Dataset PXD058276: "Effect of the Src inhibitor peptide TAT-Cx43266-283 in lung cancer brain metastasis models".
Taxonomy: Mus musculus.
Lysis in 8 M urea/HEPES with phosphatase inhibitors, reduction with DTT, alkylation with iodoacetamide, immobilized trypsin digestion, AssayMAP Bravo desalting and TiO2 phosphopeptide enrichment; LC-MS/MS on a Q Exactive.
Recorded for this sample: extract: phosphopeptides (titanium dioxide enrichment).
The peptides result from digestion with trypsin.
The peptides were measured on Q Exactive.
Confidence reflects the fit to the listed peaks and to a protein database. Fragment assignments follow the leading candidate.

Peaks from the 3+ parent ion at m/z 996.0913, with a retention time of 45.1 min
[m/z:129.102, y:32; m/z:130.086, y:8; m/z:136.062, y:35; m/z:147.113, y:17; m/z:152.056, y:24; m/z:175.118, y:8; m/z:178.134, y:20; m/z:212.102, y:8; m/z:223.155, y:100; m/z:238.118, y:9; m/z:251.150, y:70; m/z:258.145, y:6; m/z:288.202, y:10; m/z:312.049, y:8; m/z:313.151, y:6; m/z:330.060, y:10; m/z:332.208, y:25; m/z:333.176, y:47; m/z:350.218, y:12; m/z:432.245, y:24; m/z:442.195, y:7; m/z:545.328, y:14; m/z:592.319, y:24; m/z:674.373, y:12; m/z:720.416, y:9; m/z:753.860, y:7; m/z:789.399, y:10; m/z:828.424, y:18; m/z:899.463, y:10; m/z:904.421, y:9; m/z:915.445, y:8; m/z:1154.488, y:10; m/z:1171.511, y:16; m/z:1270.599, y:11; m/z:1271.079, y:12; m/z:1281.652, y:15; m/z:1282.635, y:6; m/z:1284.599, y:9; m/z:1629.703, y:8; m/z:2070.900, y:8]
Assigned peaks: {"147.113": "y_1 +K", "333.176": "y_3 +GE", "432.245": "y_4 +V", "545.328": "y_5 +L", "674.373": "y_6 +E", "789.399": "y_7 +D", "904.421": "y_8 +D", "251.150": "b_2 +HI", "350.218": "b_3 +V", "592.319": "b_6 +NGA", "720.416": "b_7 +K", "753.860": "b_14^2", "129.102": "y_1-18", "130.086": "y_1-17", "258.145": "y_2-18", "332.208": "b_3-18", "223.155": "a_2", "212.102": "internal-PN", "313.151": "internal-PNT", "442.195": "internal-PNTE"}
Assignment: HIVNGAKPNTESEEIS[Phospho]S[Phospho]EDDELVGEK
Estimated probability: 80%
Measured neutral mass: 2985.252 Da